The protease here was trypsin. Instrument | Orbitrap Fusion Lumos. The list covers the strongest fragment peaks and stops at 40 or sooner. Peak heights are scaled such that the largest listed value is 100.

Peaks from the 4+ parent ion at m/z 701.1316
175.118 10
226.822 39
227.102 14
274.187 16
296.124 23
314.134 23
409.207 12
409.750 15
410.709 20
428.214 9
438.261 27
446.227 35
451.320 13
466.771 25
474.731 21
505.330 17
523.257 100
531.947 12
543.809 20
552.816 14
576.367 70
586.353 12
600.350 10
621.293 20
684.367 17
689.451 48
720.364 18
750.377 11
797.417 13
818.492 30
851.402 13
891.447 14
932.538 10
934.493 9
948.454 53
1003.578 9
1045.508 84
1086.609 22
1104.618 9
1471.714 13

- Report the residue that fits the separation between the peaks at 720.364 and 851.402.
  The residue matching the gap of 131.038 is methionine (M), residue mass 131.040.

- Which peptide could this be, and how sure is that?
  [TMTpro]-TVALEGGATILPESLPPMVNTSSGR
Assignment confidence: 0.99

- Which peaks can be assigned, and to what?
    175.12 y1
  227.10 int. PE
  296.12 int. PES-H2O
  314.13 int. PES
  474.73 y9 2+
  505.33 b2
  523.26 y10 2+
  576.37 b3
  621.29 y6
  689.45 b4
  720.36 y7
  818.49 b5
  851.40 y8
  932.54 b7
  948.45 y9
  1003.58 b8
  1045.51 y10
  1086.61 b9-H2O
  1104.62 b9
  1471.71 y14

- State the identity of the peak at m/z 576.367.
  m/z: 576.367 | Ion: b3 | Description: the first 3 residues (TVA), charge 1+